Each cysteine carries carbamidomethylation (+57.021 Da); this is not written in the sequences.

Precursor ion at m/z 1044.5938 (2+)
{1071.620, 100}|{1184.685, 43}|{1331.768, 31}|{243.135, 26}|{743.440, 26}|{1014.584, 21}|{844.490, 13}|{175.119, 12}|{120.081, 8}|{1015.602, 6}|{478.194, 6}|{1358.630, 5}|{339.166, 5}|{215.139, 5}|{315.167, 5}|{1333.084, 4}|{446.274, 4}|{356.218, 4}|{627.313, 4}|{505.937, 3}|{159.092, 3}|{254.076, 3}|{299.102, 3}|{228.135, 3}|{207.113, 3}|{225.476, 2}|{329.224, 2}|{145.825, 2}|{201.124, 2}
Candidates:
* IELNSSLFLGGLTPSLGTLR, confident
PTMs: none | Matched intensity: 85% | Backbone bonds with an ion: 10 of 19 | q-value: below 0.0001 | Precursor neutral mass: 2087.173 Da | Residues the ladder does not order: I1-E2, N4-L7, G11-L12, P14-L16, G17-L19
Ions assigned: 120.081 F immonium, 175.119 y1, 201.124 internal-SL, 215.139 a2, 228.135 internal-LN, 243.135 b2, 315.167 internal-LNS, 356.218 b3, 446.274 y4, 743.440 y7, 844.490 y8, 1014.584 y10, 1071.620 y11, 1184.685 y12, 1331.768 y13

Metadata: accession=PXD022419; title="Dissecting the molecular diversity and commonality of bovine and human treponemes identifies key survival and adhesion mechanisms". Recorded for this sample: material: cell pellet. The sample was digested using trypsin. What were the spectra measured on? Q Exactive.